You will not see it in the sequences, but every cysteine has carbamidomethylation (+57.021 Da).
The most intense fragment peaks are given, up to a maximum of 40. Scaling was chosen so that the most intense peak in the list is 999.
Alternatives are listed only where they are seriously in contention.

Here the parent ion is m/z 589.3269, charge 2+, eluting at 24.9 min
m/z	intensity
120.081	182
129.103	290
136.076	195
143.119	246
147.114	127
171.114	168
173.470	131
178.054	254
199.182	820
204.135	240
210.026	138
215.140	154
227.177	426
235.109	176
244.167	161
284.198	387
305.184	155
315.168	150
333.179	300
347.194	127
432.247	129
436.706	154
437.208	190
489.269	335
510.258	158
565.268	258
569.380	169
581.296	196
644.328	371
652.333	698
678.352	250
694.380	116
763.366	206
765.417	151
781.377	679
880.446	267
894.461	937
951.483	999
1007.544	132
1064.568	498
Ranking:
* ILADALAYAEK (confident)
Modifications: none
Precursor mass error: +0.2 ppm
Intensity explained: 37%
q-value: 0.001
Precursor neutral mass: 1176.639 Da
Specificity: one end was not made by the enzyme
Order not shown by the fragments: A9-E10
Explained peaks:
120.081	182	?
129.103	290	y(1)-H2O+
136.076	195	imm Y
143.119	246	?
147.114	127	y(1)+
171.114	168	?
173.470	131	?
178.054	254	?
199.182	820	a(2)+
204.135	240	?
210.026	138	?
215.140	154	?
227.177	426	b(2)+
235.109	176	?
244.167	161	?
284.198	387	?
305.184	155	?
315.168	150	?
333.179	300	?
347.194	127	y(3)+
432.247	129	?
436.706	154	?
437.208	190	?
489.269	335	?
510.258	158	y(4)+
565.268	258	?
569.380	169	?
581.296	196	y(5)+
644.328	371	?
652.333	698	?
678.352	250	?
694.380	116	y(6)+
763.366	206	?
765.417	151	y(7)+
781.377	679	?
880.446	267	y(8)+
894.461	937	?
951.483	999	y(9)+
1007.544	132	?
1064.568	498	y(10)+

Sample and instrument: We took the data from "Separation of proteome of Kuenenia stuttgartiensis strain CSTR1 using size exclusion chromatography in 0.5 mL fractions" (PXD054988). Species: Candidatus Kuenenia stuttgartensis. Sample conditions: run type: fraction series; strain: CSTR1; material: cell extract; extract: size exclusion fraction F3 (0.5 mL); fraction: F3. Digestion of the proteins employed trypsin. Fragmentation: HCD; instrument: Orbitrap Fusion.